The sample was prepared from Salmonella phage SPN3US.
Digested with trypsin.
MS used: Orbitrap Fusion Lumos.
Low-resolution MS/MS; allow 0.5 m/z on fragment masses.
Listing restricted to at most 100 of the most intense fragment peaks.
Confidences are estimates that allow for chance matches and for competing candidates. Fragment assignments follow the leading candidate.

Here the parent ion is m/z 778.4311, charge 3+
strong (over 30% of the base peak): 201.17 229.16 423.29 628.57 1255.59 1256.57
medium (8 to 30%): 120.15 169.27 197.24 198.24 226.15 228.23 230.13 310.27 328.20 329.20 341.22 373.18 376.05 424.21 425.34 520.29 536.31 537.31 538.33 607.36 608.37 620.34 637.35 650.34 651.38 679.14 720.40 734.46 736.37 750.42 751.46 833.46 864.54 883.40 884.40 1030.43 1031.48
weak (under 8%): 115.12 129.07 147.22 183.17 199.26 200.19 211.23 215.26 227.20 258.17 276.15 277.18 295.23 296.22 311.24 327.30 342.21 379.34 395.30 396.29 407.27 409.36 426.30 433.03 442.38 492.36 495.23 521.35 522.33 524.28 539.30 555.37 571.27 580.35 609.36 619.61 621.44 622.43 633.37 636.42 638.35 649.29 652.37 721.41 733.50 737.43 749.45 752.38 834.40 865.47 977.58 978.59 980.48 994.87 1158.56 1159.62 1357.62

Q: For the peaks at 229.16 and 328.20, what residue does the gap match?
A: Gap of 99.04 observed, consistent with residue mass 99.07 for valine (V).

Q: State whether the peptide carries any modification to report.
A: The answer is no.

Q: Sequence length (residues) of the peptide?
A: A total of 20 residues.

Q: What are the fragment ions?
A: 147.22 is y1, 276.15 is y2, 423.29 is y3, 536.31 is y4, 607.36 is y5, 736.37 is y6, 883.40 is y7, 442.38 is y7++, 1030.43 is y8, 1158.56 is y9, 1255.59 is y10, 628.57 is y10++, 679.14 is y11++, 229.16 is b2, 328.20 is b3, 524.28 is b5, 637.35 is b6, 750.42 is b7, 864.54 is b8, 977.58 is b9, 129.07 is y1-H2O, 258.17 is y2-H2O, 407.27 is b4-H2O, 201.17 is a2, 120.15 is immonium F, 608.37 is y5 iso1, 638.35 is b6 iso1, 737.43 is y6 iso1, 884.40 is y7 iso1, 978.59 is b9 iso1, 1031.48 is y8 iso1, 1159.62 is y9 iso1, 1256.57 is y10 iso1

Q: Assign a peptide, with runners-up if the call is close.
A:
1) VEVPVLLNLTPQFFEALFEK: 0.99

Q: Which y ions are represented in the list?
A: y1, y2, y3, y4, y5, y6, y7, y8, y9, y10 and y11.